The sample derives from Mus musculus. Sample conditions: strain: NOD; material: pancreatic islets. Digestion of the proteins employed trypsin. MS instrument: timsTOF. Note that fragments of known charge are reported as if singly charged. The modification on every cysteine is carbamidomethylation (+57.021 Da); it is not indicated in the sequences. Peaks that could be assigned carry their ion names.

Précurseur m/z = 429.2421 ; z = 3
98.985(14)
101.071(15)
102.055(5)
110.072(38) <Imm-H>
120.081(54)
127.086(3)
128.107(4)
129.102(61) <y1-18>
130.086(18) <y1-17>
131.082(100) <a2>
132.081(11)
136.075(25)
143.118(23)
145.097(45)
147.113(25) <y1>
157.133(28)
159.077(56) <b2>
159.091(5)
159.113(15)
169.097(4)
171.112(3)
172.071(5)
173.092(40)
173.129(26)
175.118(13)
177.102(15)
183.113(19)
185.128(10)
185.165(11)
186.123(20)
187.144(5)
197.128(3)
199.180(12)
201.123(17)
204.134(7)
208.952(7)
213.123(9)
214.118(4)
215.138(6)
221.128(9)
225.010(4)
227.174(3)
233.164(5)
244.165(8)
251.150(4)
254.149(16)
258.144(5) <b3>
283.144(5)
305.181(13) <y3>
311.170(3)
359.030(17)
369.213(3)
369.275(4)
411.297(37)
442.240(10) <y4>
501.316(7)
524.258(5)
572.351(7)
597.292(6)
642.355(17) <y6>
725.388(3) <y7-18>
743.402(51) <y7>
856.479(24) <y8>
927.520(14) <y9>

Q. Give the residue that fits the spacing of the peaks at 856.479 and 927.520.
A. Gap: 71.041 | Match: alanine (A) | Residue mass: 71.037

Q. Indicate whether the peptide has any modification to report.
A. No.

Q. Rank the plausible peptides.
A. {"SAVTALTSLHGTK": "secure"}

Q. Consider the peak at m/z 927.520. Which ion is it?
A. The peak at m/z 927.520 is the ion y9, which here means the last 9 residues (ALTSLHGTK), charge 1+.